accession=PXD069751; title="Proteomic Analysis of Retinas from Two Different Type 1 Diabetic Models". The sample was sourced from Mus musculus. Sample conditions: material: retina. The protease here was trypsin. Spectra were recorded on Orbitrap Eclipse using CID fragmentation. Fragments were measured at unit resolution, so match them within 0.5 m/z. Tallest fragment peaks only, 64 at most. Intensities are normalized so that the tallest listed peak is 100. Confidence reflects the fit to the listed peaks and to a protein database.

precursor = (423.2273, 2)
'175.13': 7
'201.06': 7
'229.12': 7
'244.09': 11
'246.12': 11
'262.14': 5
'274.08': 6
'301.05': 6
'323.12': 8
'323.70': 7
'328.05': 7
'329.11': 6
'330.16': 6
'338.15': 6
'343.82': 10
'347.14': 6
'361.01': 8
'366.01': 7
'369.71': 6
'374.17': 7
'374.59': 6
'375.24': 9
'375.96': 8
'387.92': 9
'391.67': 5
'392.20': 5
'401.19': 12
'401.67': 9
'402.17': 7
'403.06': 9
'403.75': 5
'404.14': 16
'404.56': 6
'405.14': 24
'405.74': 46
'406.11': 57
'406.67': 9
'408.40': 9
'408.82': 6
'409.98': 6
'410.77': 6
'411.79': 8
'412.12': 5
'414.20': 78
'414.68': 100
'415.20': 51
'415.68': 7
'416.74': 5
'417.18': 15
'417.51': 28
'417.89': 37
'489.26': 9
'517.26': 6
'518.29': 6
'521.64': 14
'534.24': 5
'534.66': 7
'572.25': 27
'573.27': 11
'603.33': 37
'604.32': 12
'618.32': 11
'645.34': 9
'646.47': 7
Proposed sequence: VTQINDR
Estimated confidence: 0.45
Other candidates: AEQLSAAR - 0.20; VTGAENVR - 0.15
More than one sequence is compatible with the scan.
Measured neutral mass: 844.440 Da
Annotation (top candidate): 175.13: y1 | 201.06: b2 | 404.14: y3 | 414.68: precursor-H2O++ | 517.26: y4 | 645.34: y5